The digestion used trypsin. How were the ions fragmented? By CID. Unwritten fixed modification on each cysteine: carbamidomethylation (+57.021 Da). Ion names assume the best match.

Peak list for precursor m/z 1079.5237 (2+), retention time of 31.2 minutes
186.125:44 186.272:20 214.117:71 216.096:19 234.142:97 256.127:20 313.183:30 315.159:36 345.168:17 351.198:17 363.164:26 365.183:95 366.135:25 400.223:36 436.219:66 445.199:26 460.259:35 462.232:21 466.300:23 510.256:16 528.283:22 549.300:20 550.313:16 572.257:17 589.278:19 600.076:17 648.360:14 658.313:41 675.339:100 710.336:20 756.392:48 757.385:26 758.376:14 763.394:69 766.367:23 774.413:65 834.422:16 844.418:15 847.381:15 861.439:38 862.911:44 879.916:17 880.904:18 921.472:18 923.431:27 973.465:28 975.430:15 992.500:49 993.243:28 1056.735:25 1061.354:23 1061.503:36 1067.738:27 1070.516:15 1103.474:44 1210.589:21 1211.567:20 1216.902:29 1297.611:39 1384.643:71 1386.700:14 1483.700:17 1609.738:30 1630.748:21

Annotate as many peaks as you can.
b6 at 675.34 | y2 at 234.14 | y3 at 365.18 | b2 at 214.12 | y14 at 1384.64 | y7 at 763.39 | y4 at 436.22 | b7 at 774.41 | y10 at 992.50 | b7-H2O at 756.39 | a2 at 186.13 | b6-NH3 at 658.31 | y13 at 1297.61 | b8 at 861.44 | b4 at 400.22 | b10-H2O at 1061.50 | b3 at 313.18 | b16 at 1609.74 | y18++ at 923.43 | b7-NH3 at 757.39 | internal SQF at 363.16 | b5 at 528.28 | internal VSQF at 462.23 | y16 at 1630.75 | y12 at 1210.59 | y5 at 549.30 | internal SQ at 216.10 | y9 at 921.47 | y15 at 1483.70 | y17++ at 879.92 | b5-H2O at 510.26 | y8 at 834.42 | b8-NH3 at 844.42 | precursor-H2O++ at 1070.52 | y6 at 648.36

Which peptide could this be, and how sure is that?
1. NVVSQFVSSMSASADVLAMSK, probability 99%